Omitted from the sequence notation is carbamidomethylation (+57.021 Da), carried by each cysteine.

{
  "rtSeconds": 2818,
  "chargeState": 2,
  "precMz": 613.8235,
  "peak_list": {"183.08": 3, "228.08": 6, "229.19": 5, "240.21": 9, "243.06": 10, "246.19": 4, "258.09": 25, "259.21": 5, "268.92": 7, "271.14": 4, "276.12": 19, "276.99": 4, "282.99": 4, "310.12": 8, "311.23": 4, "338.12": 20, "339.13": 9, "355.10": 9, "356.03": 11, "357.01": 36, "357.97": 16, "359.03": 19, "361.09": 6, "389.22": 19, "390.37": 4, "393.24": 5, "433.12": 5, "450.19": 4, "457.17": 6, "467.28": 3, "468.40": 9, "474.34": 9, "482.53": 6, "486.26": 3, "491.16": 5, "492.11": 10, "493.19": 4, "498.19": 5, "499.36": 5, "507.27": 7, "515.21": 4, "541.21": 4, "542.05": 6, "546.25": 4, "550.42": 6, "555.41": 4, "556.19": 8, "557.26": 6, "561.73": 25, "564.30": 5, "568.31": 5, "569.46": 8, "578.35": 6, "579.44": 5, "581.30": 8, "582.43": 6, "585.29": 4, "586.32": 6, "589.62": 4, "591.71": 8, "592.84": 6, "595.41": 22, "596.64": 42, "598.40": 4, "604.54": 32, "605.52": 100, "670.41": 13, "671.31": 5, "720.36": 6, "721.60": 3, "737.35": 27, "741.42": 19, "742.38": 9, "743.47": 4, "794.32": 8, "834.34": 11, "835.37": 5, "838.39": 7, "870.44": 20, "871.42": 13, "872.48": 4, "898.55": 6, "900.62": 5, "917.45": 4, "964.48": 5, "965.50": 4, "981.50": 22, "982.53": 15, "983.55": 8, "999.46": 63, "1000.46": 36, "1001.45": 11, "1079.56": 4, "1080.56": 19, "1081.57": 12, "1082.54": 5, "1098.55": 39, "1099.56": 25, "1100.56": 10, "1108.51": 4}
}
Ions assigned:
| m/z | ion |
|---|---|
| 246.19 | y2 |
| 393.24 | y3 |
| 468.40 | b4-18 |
| 486.26 | b4 |
| 507.27 | y4 |
| 604.54 | p-18^2 |
| 670.41 | y5 |
| 671.31 | y5 M+1 |
| 720.36 | b6 |
| 741.42 | y6 |
| 742.38 | y6 M+1 |
| 834.34 | b7 |
| 835.37 | b7 M+1 |
| 870.44 | y7 |
| 871.42 | y7 M+1 |
| 964.48 | b8-17 |
| 981.50 | b8 |
| 982.53 | b8 M+1 |
| 999.46 | y8 |
| 1000.46 | y8 M+1 |
| 1080.56 | b9 |
| 1098.55 | y9 |
| 1099.56 | y9 M+1 |
Best hit: KVEEAYNFVK
Match confidence: high, 99%
Mass error: -1.5 ppm; Bond coverage: 9 of 9; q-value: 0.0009; Species: Thermaerobacillus caldiproteolyticus; Residues whose order the peaks leave open: none

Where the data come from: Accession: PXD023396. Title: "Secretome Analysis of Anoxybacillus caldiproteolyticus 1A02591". Derived from Thermaerobacillus caldiproteolyticus. Conditions of this sample: strain: 1A02591; material: culture supernatant (secretome); medium: casein medium (0.3% casein, 0.2% yeast extract, artificial seawater, pH 7.5); time: 12 h growth at 55°C; extract: TCA/acetone precipitated proteins, trypsin digest; genome: JAEILW000000000. Protein cleavage by trypsin. Data were collected with CID fragmentation on LTQ Orbitrap Elite. Low-resolution MS/MS; allow 0.5 m/z on fragment masses.